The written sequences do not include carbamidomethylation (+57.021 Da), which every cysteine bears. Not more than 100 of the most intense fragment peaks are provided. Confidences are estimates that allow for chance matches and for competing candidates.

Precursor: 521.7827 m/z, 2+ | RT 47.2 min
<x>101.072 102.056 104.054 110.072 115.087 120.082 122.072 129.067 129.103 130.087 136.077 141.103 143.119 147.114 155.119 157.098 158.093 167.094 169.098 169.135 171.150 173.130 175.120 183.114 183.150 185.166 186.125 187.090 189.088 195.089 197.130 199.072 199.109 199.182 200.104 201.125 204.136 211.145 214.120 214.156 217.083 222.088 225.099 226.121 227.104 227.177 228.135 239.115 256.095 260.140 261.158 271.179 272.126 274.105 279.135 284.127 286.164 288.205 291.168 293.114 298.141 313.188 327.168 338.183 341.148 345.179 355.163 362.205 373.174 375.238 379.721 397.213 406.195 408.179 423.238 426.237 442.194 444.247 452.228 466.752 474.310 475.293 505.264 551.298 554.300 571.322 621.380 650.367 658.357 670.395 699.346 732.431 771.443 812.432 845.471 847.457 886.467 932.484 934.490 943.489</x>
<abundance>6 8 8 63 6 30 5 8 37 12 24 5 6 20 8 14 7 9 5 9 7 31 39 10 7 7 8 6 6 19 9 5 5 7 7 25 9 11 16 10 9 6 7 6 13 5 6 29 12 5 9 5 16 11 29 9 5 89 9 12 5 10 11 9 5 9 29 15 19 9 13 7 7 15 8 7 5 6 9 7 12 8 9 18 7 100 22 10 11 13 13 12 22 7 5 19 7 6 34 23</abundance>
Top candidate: VGDTVPADIR (confidence 65%) or VGDTVPADLR (confidence 35%)
I/L variants: identical fragment masses.
Measured neutral mass: 1041.551 Da
Interpreted peaks, taking the likeliest candidate: a2+ (129.103) | b2+ (157.098) | y1-NH3+ (158.093) | y1+ (175.120) | GDT-H2O internal (256.095) | y2-NH3+ (271.179) | b3+ (272.126) | GDT internal (274.105) | PAD internal (284.127) | y5++ (286.164) | y2+ (288.205) | a4+ (345.179) | b4-H2O+ (355.163) | b4+ (373.174) | PADI internal (397.213) | y5-NH3+ (554.300) | y5+ (571.322) | y6+ (670.395) | y7+ (771.443) | y8+ (886.467) | y9+ (943.489)
Probable co-eluting peptide: THVNVVVIGHVDSGK [z=3] - y1+ (147.114) | y2+ (204.136) | b2+ (239.115) | y3+ (291.168) | b3+ (338.183) | y4+ (406.195) | b4+ (452.228) | y5+ (505.264) | b5+ (551.298) | b6+ (650.367) | y7+ (699.346) | y8+ (812.432)

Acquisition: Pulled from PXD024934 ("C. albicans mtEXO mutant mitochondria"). The biological material was derived from Candida albicans. Sample conditions: material: isolated mitochondria; extract: FASP trypsin digest. Digestion enzyme: trypsin. Precursors were fragmented using HCD; instrument: LTQ Orbitrap Elite.